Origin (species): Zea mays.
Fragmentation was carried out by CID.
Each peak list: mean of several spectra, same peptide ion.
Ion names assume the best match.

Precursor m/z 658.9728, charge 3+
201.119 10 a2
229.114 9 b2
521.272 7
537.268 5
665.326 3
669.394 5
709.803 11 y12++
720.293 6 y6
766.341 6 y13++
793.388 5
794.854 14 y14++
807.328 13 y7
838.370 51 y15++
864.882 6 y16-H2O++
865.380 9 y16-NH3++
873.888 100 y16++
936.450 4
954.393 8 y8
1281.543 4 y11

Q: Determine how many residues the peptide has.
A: Its length is 18 residues.

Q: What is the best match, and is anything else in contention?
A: DLASGIHAQQFSDEEAEK
Match confidence: 99%
Close rivals: none

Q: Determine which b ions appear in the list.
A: b2.